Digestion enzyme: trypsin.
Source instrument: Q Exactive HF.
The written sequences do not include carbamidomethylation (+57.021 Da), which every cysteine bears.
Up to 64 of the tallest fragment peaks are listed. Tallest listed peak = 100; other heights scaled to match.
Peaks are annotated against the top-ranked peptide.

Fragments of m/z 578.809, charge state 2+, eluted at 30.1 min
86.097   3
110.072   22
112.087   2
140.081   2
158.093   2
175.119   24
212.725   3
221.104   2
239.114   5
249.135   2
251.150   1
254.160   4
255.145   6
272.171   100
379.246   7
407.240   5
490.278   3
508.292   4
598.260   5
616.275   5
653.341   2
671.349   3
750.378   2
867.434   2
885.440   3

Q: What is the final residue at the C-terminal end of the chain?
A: Arginine, symbol R.

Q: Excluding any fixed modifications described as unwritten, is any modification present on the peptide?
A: Nope.

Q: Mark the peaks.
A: y1 +R 175.119, y2 +P 272.171, y6 750.378, b4 407.240, b5 +T 508.292, b6 +Y 671.349, b8 +VD 885.440, y1-NH3 158.093, y2-H2O 254.160, y2-NH3 255.145, b5-H2O 490.278, b6-H2O 653.341, b8-H2O 867.434, a4 379.246, int. HT-H2O 221.104, int. HT 239.114, int. LH 251.150, imm L/I 86.097, imm H 110.072, imm R-NH3 112.087

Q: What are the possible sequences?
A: VGLHTYVDPR 0.99